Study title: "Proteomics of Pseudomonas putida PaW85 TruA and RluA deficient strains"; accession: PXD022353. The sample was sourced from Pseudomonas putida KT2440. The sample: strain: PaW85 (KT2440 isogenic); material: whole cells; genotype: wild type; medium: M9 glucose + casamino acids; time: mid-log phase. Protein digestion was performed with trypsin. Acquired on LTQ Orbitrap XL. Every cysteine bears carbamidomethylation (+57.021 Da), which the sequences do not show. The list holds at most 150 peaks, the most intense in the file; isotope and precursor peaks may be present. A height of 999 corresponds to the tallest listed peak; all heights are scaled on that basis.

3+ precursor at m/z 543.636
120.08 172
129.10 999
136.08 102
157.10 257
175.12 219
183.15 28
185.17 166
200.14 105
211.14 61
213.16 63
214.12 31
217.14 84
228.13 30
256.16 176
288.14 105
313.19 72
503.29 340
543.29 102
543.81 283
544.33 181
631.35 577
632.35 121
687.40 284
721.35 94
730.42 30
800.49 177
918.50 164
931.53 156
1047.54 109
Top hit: GVVVNIESTVQSIQR
Match confidence: 99%
Other contenders: none found
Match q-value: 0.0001
Labelled peaks: 129.10 = a2; 631.35 = y5; 503.29 = y4; 157.10 = b2; 175.12 = y1; 256.16 = b3; 918.50 = y8; 632.35 = y5 iso1; 1047.54 = y9; 200.14 = int. NI-CO; 313.19 = int. VVN; 214.12 = int. VN; 730.42 = y6; 228.13 = int. NI